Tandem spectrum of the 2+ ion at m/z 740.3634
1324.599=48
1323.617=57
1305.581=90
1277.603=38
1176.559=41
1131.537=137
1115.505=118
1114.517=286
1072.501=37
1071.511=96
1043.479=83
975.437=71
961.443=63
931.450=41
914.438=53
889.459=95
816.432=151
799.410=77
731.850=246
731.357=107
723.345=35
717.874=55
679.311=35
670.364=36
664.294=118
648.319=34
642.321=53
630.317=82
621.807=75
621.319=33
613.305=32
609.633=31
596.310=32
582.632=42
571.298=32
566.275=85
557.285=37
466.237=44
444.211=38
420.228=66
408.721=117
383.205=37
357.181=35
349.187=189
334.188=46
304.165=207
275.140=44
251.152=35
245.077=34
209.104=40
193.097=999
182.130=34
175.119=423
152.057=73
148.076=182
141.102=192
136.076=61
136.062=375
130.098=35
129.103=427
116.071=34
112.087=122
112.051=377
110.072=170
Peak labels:
  175.12 y1 +R
  304.17 y2 +E
  816.43 y6
  408.72 y6(2+)
  931.45 y7 +D
  466.24 y7(2+)
  1131.54 y9 +AE
  566.28 y9(2+)
  630.32 y10(2+) +K
  349.19 b2 +(+57.02)-YK
  420.23 b3 +A
  664.29 b5 +ED
  1176.56 b9
  1305.58 b10 +E
  571.30 y4-NH3
  670.36 y5-NH3
  799.41 y6-NH3
  914.44 y7-NH3
  1043.48 y8-NH3
  1114.52 y9-NH3
  621.32 y10-H2O(2+)
  621.81 y10-NH3(2+)
  193.10 a1
  731.36 p-H2O(2+)
  731.85 p-NH3(2+)
  245.08 internal ED
  444.21 internal KAED
  112.09 imm R-NH3
  136.08 imm Y
Possible identities: {"(+57.02)-YKAEDEVQRER": "probable"}
Modified residues: carbamidomethylation on the N-terminus; Elemental formula: C61H98N20O23; Theoretical neutral mass: 1478.7114 Da; Mass error: +0.6 ppm; Explained intensity: 56%; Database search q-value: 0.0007; Measured neutral mass: 1478.712 Da

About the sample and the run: The study's record names Escherichia coli and Homo sapiens. Conditions of this sample: strain: HEK-293; material: cells; method: Q Exactive, data-dependent HCD, unlabeled. The peptides result from digestion with trypsin. Tandem mass spectra were obtained by HCD.